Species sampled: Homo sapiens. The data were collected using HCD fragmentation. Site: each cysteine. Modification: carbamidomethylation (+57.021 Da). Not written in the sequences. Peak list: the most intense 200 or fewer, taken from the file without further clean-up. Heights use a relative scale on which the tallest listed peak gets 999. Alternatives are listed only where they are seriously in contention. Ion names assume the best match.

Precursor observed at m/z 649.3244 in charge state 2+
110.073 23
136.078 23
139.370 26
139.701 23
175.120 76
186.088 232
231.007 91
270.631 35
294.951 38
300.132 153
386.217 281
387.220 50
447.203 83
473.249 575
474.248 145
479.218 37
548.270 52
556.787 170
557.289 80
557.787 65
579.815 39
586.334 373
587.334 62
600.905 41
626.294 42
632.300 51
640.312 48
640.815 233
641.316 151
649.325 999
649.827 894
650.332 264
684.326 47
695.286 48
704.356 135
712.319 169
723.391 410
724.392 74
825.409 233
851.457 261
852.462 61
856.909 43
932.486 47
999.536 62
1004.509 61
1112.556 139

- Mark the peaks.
  H immonium = 110.073; y1 = 175.120; b2 = 186.088; b3 = 300.132; y3 = 386.217; y3 isotope = 387.220; b4 = 447.203; y4 = 473.249; y4 isotope = 474.248; y9-NH3++ = 548.270; y9++ = 556.787; y9++ isotope = 557.289; y9++ 2nd isotope = 557.787; y5 = 586.334; y5 isotope = 587.334; precursor-NH3++ = 640.815; precursor-NH3++ isotope = 641.316; precursor++ = 649.325; precursor++ isotope = 649.827; precursor++ 2nd isotope = 650.332; a6 = 684.326; b6 = 712.319; y6 = 723.391; y6 isotope = 724.392; b7 = 825.409; y7 = 851.457; y7 isotope = 852.462

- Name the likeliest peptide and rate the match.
  GQNFQHLSPNR 99%